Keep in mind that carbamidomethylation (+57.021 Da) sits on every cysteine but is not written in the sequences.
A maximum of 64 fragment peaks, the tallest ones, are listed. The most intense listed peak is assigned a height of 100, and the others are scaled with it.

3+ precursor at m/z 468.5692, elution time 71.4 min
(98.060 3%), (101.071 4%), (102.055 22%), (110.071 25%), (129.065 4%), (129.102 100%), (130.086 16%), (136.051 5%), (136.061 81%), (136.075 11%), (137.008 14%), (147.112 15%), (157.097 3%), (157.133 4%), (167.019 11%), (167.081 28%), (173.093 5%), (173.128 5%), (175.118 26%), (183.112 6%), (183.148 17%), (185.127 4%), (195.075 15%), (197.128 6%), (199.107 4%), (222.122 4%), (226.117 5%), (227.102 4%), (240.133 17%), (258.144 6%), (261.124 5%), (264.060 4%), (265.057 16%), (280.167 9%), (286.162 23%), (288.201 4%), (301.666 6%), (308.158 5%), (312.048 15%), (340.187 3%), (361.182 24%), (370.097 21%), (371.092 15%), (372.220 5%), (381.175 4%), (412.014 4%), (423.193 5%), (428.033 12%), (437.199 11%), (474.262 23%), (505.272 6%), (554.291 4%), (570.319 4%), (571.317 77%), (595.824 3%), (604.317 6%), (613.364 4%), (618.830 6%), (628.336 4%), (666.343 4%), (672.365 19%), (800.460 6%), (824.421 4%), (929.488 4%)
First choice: PS(ph)PIEKTPLGER, about even, 50% / PS(ph)PLEKTPLGER, about even, 50%
Mass alone cannot separate the I and L versions.
Precursor neutral mass: 1402.686 Da
Explained peaks (first sequence): 571.317 (y(5)); 167.081 (b(2)-H3PO4); 175.118 (y(1)); 361.182 (y(3)); 474.262 (y(4)); 286.162 (y(5)++); 102.055 (imm E); 672.365 (y(6)); 265.057 (b(2)); 800.460 (y(7)); 554.291 (y(5)-NH3); 570.319 (y(10)++); 340.187 (int(PIE))

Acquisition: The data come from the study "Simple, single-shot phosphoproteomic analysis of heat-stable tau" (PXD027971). Species listed for the study: Macaca mulatta and Rattus norvegicus. Conditions of this sample: material: dorsolateral prefrontal cortex; time: 7 years of age; age group: young; extract: heat-stable fraction, TiO2 phosphopeptide enrichment. Proteins were cut into peptides with trypsin. Tandem mass spectra were obtained on Q Exactive.